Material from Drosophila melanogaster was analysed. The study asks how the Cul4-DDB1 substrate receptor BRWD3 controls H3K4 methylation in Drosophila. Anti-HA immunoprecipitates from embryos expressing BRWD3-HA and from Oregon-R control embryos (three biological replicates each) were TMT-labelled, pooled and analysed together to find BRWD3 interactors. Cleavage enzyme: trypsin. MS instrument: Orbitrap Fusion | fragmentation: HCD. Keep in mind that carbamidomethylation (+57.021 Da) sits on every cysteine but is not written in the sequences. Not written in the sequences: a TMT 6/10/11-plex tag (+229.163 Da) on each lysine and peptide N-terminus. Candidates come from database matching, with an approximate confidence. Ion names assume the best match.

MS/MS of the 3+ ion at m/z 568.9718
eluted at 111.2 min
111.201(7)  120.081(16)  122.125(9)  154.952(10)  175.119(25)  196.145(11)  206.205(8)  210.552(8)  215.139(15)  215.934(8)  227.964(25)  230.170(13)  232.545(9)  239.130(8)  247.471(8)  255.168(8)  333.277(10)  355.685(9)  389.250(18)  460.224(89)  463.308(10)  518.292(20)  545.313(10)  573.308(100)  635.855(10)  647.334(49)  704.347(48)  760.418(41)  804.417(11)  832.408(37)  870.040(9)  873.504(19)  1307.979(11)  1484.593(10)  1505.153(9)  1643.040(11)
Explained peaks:
m/z 175.119: y1
m/z 389.250: y3
m/z 518.292: y4
m/z 647.334: y5
m/z 760.418: y6
m/z 873.504: y7
m/z 460.224: b2
m/z 573.308: b3
m/z 704.347: b4
m/z 832.408: b5
m/z 545.313: a3
m/z 804.417: a5
m/z 215.139: internal TL
m/z 230.170: intact tag
ID: DDIMQLIEETLR [0.99]
PTMs: only the fixed ones | Elemental formula: C70[13C]4H126N17[15N]O25S | Explained intensity: 69% | Cleavages seen: 9 of 11 | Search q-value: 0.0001 | Source protein: Aspartyl-tRNA synthetase, mitochondrial, isoform D (AspRS-m, M9PDL2) | Location: 703-714 | Neutral mass: 1703.894 Da | Order taken from the database: D1-D2, T10-L11